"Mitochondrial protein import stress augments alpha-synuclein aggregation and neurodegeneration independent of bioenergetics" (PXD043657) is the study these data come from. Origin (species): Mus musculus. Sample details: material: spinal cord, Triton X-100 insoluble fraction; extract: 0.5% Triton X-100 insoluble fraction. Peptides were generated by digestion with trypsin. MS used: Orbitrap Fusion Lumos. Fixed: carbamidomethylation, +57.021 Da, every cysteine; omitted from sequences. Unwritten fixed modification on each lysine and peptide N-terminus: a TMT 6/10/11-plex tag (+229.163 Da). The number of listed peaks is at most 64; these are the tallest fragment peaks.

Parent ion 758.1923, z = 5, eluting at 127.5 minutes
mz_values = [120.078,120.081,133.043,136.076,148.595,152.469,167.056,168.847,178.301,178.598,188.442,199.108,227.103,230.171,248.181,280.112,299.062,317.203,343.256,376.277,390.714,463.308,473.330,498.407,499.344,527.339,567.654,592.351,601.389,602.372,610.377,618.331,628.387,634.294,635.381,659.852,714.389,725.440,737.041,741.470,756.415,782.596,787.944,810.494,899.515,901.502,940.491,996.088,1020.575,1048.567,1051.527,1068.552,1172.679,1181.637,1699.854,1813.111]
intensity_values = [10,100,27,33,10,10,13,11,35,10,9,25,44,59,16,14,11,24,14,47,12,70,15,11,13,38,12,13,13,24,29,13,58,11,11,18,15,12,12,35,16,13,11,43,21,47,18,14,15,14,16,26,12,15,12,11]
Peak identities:
- y(1), 376.277
- y(2), 463.308
- y(3), 592.351
- y(6), 940.491
- y(7), 1068.552
- y(8), 1181.637
- y(9)²⁺, 659.852
- b(1), 317.203
- b(3), 527.339
- b(4), 628.387
- b(5), 741.470
- b(6), 901.502
- b(7), 1048.567
- y(7)-NH3, 1051.527
- b(4)-H2O, 610.377
- a(3), 499.344
- a(7), 1020.575
- internal PE-CO, 199.108
- internal PE, 227.103
- immonium F, 120.081
- immonium C(cam), 133.043
- immonium Y, 136.076
- whole tag, 230.171
Ranked matches: {"SPLTICFPEYTGPSAFTEAVAHIQGQYESK": "good"}
Modified residues: only the fixed ones
Monoisotopic mass: 3785.9017 Da
Backbone bonds with an ion: 13 of 29
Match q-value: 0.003
Taxon: Mus musculus
Neutral mass: 3785.925 Da